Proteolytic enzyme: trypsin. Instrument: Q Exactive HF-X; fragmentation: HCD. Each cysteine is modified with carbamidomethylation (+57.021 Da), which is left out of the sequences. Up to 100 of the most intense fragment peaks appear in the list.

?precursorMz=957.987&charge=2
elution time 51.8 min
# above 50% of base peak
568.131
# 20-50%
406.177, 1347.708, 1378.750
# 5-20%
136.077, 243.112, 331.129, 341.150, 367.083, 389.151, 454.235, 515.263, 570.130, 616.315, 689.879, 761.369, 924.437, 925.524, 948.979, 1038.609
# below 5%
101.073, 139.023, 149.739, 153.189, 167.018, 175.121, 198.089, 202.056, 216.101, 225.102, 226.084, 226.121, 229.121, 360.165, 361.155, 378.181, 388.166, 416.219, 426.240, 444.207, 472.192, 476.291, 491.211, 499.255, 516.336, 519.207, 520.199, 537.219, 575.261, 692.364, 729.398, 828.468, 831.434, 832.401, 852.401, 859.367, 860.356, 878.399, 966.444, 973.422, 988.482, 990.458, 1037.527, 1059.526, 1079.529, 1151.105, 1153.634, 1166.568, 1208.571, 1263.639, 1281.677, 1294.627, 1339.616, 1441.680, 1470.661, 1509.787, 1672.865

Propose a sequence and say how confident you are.
QNYMPQDLPVITPQDR
Estimated probability: 99%

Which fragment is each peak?
175.12 -> y1 +R, 515.26 -> y4 +PQD, 616.32 -> y5 +T, 729.40 -> y6 +I, 828.47 -> y7 +V, 925.52 -> y8 +P, 1038.61 -> y9 +L, 1153.63 -> y10 +D, 1378.75 -> y12 +PQ, 689.88 -> y12²⁺, 1509.79 -> y13 +M, 1672.87 -> y14 +Y, 243.11 -> b2 +QN, 406.18 -> b3 +Y, 537.22 -> b4 +M, 225.10 -> b2-H2O, 226.08 -> b2-NH3, 388.17 -> b3-H2O, 389.15 -> b3-NH3, 519.21 -> b4-H2O, 973.42 -> b8-NH3, 101.07 -> a1, 378.18 -> a3, 948.98 -> precursor-H2O²⁺, 341.15 -> int PQD, 454.24 -> int PQDL, 472.19 -> int MPQD, 136.08 -> imm(Y)